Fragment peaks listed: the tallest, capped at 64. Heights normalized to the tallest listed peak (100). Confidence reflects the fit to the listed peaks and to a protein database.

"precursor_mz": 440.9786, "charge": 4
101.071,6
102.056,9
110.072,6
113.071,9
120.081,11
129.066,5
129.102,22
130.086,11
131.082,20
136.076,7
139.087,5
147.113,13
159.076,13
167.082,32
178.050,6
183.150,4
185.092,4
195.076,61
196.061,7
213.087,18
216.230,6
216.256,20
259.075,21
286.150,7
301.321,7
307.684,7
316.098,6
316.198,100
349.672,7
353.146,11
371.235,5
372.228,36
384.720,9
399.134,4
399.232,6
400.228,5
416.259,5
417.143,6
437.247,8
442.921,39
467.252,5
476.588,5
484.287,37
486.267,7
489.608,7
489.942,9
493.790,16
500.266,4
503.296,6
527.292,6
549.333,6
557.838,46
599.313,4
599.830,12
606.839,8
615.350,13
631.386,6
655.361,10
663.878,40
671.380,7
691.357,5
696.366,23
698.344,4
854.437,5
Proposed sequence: EM(ox)GTPDVRIDTRLNK (0.90)
Cleavages seen: 6 of 14; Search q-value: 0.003; From protein: Large ribosomal subunit protein eL31 (Rpl31, P62900); Location: 56-70; Taxon: Mus musculus; Measured neutral mass: 1759.885 Da; Residues the ladder does not order: E1-T4, V7-D10, T11-L13
Ions assigned:
102.056  a_1
129.102  y_1-H2O
130.086  y_1-NH3
131.082  y_2++
147.113  y_1
159.076  internal GT
213.087  b_2-CH4SO
259.075  b_2-H2O
307.684  y_5-NH3++
316.098  b_3-H2O
316.198  y_5++
372.228  y_9+++
417.143  b_4-H2O
442.921  y_11+++
484.287  internal DVRI
486.267  internal RIDT
557.838  y_9++
606.839  y_10-NH3++
615.350  y_10++
631.386  y_5
655.361  y_11-NH3++
663.878  y_11++
696.366  internal PDVRID

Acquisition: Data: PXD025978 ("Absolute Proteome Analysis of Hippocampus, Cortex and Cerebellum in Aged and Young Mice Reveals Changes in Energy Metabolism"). Taxonomy: Mus musculus. Experimental condition: strain: C57BL/10J; extract: SDS lysate, MED FASP LysC and trypsin digest. Digestion of the proteins employed trypsin. For these measurements the instrument was Q Exactive HF and fragmentation was done by HCD.